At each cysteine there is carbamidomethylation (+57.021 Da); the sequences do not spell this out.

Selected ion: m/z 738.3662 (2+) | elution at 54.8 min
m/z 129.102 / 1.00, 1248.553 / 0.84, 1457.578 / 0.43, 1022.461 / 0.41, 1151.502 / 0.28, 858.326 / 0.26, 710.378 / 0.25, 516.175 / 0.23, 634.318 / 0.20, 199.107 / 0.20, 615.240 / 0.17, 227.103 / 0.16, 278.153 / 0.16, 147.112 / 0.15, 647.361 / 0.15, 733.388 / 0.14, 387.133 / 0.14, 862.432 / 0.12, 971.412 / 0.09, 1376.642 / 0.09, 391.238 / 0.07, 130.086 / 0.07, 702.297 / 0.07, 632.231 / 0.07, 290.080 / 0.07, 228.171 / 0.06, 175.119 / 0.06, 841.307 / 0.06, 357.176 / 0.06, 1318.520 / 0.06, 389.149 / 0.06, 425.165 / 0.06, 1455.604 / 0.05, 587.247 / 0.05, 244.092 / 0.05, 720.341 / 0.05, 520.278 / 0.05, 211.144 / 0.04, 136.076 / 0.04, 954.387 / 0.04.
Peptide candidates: {"VKPECEVNELMK": "99%"}
Mods: only the fixed ones
Molecular formula: C62H106N16O21S2
Calculated monoisotopic mass: 1474.7160 Da
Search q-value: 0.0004
Observed mass: 1474.718 Da
Marked peaks: y1-18 129.102, y1-17 130.086, y1 147.112, internal PE-28 199.107, b2-17 211.144, internal PE 227.103, b2 228.171, internal NE 244.092, y2 278.153, internal EC 290.080, internal NEL 357.176, internal PEC 387.133, internal CEV 389.149, y3 391.238, internal PECE 516.175, y4 520.278, internal PECEV 615.240, y5 634.318, y6 733.388, y7 862.432, y8 1022.461, y9 1151.502, y10 1248.553, y11 1376.642

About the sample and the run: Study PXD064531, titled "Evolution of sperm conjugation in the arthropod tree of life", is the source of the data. Digestion of the proteins employed trypsin. MS/MS acquired on Orbitrap Fusion Lumos.